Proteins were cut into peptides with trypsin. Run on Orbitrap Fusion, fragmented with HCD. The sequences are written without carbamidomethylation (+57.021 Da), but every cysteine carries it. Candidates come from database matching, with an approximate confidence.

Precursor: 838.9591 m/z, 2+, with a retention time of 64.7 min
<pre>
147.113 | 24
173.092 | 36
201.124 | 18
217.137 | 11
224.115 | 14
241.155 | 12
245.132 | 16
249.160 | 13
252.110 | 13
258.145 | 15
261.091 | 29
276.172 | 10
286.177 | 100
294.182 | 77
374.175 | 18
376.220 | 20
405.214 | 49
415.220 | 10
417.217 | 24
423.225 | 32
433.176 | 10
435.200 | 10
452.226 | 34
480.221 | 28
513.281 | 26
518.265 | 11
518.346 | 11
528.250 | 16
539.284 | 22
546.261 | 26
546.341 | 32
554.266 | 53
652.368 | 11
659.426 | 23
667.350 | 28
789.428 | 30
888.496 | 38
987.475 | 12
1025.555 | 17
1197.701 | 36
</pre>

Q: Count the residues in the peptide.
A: Residue count: 14.

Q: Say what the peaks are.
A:
147.113  y1 +K
376.220  y3 +TQ
539.284  y4 +Y
652.368  y5 +I
1197.701  y10
480.221  b4
789.428  b7 +PIV
888.496  b8 +V
1025.555  b9 +H
513.281  b9²⁺
258.145  y2-NH3
201.124  a2
452.226  a4
546.341  int PIVVH
659.426  int PIVVHI

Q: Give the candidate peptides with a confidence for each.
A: DINHPIVVHIYTQK
How sure: 99%

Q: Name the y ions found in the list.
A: y1, y3, y4, y5 and y10.

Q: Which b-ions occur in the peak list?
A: b4, b7, b8 and b9.

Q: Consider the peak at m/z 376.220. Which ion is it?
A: The ion at m/z 376.220 is y3, corresponding to the last 3 residues (TQK), charge 1+.